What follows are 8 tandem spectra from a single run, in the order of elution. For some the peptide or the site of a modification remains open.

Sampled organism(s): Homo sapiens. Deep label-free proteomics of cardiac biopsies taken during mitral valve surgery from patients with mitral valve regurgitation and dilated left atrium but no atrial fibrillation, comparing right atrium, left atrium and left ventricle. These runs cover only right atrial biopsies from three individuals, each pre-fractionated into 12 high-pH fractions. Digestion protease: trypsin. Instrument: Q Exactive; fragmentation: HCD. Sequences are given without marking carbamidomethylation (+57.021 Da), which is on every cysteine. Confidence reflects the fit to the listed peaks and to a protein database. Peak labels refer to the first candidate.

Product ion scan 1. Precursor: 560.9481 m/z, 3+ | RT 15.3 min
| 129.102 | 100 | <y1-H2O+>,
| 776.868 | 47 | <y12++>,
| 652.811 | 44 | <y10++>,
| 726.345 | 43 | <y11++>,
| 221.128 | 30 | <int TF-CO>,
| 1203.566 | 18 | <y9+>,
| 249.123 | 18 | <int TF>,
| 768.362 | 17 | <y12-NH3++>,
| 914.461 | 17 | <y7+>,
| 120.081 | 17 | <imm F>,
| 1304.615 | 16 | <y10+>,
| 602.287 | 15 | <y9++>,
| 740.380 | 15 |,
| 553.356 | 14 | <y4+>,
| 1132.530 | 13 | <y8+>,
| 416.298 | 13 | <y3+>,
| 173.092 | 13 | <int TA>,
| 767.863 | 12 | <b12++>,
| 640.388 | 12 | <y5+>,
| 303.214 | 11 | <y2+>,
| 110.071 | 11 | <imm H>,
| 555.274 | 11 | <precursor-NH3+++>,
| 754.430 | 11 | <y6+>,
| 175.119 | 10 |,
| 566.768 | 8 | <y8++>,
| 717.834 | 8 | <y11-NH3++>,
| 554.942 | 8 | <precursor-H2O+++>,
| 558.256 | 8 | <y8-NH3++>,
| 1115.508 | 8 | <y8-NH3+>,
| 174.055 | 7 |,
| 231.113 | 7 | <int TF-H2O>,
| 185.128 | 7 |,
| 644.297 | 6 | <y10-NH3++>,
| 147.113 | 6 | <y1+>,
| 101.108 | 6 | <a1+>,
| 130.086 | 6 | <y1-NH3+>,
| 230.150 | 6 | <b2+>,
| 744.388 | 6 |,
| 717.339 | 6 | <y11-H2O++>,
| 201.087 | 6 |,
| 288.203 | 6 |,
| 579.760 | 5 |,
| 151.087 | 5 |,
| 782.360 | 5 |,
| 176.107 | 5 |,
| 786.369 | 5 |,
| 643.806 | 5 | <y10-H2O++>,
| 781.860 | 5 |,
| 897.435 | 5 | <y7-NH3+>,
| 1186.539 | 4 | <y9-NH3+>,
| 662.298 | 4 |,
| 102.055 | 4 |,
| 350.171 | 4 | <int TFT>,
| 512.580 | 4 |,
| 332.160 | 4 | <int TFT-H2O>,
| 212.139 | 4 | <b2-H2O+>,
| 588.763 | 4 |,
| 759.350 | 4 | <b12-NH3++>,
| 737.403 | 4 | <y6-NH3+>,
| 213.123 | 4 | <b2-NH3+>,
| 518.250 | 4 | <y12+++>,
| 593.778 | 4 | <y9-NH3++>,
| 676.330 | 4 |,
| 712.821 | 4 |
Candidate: KTFTAW(+31.99)CNSHLRK
Reliability: 90%
Not ruled out: none
Modifications: dioxidation on W6 | Elemental formula: C73H113N23O21S | Mass error: +1.3 ppm | Backbone bonds with an ion: 12 of 12

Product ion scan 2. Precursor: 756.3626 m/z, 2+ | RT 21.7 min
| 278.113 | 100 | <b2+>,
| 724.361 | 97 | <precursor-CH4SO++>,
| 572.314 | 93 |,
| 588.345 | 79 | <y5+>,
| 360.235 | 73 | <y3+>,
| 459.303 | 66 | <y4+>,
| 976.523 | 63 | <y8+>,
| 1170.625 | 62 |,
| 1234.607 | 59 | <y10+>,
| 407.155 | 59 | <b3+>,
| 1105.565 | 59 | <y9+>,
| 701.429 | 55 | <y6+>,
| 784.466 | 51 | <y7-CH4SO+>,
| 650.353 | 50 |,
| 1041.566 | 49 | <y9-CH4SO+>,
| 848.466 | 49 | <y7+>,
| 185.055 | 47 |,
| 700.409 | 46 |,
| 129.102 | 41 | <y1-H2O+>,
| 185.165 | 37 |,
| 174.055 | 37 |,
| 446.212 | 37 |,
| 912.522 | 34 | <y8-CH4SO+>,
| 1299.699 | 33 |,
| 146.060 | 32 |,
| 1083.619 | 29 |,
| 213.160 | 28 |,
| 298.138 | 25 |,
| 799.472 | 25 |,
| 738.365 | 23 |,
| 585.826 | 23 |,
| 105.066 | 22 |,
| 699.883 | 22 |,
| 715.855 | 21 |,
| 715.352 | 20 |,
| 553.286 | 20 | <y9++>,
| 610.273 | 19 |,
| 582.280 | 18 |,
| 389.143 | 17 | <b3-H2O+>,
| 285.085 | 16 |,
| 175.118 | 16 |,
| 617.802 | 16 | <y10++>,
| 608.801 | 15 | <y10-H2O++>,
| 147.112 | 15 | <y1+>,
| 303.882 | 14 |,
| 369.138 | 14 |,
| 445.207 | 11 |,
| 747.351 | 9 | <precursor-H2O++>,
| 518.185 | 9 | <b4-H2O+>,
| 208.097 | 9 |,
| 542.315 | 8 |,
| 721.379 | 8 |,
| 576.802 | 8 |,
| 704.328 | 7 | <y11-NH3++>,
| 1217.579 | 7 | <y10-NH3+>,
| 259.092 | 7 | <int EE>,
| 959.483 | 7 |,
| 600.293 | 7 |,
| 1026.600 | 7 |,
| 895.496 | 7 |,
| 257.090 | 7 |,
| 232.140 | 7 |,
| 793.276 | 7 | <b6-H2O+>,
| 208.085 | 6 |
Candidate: SW(+3.99)EEQM(+15.99)IEVGRK
Reliability: 90%
Not ruled out: none
Modifications: oxidation to kynurenine on W2 and oxidation on M6 | Elemental formula: C63H102N18O23S | Mass error: +1.4 ppm | Backbone bonds with an ion: 9 of 11

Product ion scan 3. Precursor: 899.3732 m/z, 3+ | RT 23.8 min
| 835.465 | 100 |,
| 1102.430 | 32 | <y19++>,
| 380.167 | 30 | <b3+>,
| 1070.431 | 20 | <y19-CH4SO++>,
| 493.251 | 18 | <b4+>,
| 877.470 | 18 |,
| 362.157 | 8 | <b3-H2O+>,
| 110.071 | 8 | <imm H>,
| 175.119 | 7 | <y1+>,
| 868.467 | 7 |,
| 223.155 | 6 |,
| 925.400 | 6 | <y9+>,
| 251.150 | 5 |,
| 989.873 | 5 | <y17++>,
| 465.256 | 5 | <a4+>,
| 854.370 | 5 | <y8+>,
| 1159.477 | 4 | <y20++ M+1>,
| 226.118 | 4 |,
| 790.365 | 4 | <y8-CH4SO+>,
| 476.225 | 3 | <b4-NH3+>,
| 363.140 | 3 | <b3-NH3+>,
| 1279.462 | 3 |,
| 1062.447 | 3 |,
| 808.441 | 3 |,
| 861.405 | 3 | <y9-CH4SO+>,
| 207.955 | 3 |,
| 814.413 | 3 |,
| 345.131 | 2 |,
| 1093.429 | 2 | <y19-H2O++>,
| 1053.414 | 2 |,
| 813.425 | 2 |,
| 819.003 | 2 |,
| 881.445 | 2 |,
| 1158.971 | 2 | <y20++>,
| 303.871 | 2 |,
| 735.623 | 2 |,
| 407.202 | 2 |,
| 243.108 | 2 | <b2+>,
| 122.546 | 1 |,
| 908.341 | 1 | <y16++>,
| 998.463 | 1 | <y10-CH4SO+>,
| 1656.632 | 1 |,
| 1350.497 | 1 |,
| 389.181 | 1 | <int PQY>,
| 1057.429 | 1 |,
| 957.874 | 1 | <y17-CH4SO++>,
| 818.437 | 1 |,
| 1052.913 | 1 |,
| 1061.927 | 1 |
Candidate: NQHIPQYCGSCW(+31.99)AHASTSAM(+15.99)ADR
Reliability: 35%
Not ruled out: something unlisted, probability 65%

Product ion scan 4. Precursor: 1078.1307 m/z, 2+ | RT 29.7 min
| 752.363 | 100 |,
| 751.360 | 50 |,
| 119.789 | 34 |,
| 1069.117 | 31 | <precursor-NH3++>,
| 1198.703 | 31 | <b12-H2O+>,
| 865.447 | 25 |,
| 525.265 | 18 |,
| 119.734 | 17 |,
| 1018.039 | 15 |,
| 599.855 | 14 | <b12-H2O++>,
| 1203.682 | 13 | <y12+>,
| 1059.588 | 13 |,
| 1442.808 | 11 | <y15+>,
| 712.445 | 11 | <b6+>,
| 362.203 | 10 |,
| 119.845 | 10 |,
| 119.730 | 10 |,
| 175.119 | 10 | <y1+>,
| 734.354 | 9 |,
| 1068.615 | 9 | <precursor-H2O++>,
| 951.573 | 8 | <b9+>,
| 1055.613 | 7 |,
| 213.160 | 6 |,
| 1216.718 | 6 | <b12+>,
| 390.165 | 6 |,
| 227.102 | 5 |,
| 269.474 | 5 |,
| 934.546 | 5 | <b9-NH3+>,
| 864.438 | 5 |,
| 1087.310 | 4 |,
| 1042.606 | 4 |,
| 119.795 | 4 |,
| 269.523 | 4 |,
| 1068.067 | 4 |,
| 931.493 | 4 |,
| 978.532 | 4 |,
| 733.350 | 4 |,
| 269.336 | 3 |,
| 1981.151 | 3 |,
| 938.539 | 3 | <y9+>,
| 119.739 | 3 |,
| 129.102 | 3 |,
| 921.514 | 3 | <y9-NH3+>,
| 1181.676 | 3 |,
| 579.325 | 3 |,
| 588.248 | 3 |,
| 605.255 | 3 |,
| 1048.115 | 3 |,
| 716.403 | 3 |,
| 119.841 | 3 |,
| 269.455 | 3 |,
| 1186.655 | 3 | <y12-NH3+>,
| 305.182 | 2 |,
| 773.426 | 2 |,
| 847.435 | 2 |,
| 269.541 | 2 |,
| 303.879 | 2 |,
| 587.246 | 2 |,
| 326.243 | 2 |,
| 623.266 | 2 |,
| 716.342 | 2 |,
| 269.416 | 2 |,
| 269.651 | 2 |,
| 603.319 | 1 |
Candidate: VKLQSRPAAPPAPGPGQLTLR selected as M+1
Reliability: 60%
Not ruled out: something unlisted, probability 40%

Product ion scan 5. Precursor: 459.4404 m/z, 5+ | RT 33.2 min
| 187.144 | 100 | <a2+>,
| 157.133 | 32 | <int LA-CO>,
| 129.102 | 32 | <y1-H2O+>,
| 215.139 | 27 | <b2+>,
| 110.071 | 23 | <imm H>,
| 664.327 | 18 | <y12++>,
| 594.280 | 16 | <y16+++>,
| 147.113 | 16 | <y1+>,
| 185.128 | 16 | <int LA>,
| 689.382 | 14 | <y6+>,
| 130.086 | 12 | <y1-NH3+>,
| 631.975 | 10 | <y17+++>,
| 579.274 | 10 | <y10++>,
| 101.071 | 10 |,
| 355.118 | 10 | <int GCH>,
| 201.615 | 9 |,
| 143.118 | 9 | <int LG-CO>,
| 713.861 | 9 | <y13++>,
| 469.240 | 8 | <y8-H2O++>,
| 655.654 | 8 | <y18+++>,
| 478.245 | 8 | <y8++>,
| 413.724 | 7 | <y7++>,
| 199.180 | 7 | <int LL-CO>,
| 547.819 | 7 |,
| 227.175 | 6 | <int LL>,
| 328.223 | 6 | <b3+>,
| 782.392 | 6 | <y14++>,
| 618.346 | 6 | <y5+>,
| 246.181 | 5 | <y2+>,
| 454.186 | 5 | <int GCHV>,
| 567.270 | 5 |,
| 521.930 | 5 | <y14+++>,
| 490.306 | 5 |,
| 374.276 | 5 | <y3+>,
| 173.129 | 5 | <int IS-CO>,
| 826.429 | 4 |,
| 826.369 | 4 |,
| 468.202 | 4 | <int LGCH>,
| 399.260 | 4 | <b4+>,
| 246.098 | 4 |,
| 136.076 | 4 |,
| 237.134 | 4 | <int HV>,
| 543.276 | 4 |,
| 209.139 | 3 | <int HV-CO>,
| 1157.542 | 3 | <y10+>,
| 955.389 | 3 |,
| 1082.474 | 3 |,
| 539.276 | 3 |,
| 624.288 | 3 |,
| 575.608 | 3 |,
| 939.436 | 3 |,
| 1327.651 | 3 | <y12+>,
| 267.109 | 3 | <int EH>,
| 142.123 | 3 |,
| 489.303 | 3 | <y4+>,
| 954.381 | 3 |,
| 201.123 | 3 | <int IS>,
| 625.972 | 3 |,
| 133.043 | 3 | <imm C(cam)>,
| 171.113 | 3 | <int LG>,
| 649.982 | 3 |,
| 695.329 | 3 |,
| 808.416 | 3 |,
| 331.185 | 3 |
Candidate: TLLALGCHVGISDEHAEDKVK selected as M+1
Reliability: 99%
Not ruled out: none
Modifications: only the fixed ones | Elemental formula: C98H162N28O33S | Backbone bonds with an ion: 16 of 20

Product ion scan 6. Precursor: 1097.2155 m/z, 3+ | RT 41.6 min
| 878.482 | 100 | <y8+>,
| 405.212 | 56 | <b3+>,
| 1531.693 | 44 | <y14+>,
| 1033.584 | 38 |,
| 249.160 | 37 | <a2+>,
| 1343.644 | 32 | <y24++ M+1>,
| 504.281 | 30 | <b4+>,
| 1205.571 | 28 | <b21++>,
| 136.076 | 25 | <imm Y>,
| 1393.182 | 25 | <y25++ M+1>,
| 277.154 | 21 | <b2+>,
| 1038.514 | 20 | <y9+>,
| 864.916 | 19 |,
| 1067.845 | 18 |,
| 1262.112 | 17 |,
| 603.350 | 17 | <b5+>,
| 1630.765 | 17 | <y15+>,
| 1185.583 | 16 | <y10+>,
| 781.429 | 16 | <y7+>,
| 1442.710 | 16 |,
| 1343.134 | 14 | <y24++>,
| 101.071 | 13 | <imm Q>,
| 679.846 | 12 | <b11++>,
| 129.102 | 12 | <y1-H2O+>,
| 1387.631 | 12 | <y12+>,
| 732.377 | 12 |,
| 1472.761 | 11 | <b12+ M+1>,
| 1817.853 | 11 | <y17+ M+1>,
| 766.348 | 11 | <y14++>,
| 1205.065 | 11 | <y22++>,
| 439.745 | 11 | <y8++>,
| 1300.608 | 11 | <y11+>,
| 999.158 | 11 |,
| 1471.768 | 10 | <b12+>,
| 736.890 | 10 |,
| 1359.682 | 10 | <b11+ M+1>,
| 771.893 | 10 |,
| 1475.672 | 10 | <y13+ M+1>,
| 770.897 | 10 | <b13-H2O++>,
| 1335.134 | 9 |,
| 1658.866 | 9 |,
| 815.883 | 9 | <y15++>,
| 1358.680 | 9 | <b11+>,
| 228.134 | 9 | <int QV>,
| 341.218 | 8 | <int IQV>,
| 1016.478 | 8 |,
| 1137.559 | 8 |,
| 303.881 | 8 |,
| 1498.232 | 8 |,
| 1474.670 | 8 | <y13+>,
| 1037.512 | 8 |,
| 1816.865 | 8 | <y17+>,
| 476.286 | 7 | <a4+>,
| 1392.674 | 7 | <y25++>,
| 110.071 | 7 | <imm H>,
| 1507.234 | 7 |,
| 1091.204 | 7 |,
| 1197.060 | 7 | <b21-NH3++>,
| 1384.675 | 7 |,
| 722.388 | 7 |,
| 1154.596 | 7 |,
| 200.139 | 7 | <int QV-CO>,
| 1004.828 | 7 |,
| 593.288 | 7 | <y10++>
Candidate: YIQVVYLHNNNISVVGSSDFCPPGHNTKK selected as M+2
Reliability: 98%
Not ruled out: none
Modifications: only the fixed ones | Elemental formula: C146H223N41O44S | Backbone bonds with an ion: 16 of 28

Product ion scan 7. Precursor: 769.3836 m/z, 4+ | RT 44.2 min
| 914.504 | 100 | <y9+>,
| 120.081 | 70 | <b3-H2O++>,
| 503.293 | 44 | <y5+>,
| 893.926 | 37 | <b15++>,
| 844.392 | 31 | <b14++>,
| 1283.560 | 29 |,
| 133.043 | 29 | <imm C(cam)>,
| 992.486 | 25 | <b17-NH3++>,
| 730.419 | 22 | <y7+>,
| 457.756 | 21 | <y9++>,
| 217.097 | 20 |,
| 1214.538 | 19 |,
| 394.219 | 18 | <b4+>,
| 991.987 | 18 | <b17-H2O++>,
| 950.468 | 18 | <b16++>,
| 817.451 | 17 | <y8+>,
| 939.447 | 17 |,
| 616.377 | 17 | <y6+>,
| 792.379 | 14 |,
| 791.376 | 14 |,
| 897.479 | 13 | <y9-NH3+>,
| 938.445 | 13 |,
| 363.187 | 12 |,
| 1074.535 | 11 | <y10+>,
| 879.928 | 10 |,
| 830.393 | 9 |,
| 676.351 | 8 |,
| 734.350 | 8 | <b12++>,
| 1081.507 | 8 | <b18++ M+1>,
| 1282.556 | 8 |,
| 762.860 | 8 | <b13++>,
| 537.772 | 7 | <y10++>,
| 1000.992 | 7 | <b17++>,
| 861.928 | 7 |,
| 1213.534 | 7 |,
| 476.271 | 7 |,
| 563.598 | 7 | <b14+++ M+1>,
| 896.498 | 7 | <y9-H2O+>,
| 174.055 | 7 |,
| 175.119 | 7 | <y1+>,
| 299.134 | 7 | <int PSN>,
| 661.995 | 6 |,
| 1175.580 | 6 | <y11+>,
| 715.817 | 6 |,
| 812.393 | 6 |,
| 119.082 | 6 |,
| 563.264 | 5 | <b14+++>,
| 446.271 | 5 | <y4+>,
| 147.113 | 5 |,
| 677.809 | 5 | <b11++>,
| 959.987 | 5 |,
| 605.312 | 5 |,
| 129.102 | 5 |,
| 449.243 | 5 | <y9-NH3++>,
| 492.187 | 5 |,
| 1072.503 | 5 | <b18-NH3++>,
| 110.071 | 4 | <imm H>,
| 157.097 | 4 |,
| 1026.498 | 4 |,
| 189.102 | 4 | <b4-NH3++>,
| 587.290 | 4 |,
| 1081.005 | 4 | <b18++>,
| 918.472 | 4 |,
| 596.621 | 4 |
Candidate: KAGHPFM(+15.99)W(+3.99)NQHLGYVLTCPSNLGTGLR
Reliability: 75%
Not ruled out: something unlisted, probability 25%

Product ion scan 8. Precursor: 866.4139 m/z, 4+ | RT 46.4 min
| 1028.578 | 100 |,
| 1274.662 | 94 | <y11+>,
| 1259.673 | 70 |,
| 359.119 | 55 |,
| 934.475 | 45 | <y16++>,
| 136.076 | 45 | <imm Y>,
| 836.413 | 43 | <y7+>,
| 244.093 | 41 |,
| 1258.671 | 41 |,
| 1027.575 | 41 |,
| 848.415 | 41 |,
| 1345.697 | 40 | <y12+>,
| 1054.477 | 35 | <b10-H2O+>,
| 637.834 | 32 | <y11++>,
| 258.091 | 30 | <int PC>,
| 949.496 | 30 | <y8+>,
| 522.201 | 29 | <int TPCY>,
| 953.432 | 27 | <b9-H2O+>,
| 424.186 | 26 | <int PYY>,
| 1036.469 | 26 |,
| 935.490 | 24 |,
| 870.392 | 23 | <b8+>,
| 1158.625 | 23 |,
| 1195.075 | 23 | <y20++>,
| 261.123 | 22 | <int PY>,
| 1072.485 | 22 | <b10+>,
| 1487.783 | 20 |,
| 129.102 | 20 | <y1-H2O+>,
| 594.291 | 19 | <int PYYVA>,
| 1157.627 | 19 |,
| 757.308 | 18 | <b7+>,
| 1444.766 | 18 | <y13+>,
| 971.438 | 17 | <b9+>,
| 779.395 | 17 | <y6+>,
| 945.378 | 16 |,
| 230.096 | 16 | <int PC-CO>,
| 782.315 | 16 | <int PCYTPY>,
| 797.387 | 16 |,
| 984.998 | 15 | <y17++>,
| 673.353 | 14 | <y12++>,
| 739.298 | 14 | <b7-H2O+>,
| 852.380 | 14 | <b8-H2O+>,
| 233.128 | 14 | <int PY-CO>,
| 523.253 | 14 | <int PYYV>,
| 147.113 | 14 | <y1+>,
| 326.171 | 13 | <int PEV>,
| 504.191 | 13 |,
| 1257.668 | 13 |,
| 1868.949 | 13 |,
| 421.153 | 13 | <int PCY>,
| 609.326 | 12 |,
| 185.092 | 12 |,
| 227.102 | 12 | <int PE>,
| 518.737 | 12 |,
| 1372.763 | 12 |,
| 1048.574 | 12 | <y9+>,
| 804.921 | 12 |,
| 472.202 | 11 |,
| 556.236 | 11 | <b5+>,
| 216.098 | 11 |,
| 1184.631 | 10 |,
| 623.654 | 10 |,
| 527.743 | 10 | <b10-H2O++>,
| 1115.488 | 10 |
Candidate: ETTSHNSLTTPCYTPYYVAPEVLGPEKYDK selected as M+2
Reliability: 99%
Not ruled out: none
Modifications: only the fixed ones | Elemental formula: C155H230N36O52S | Backbone bonds with an ion: 15 of 29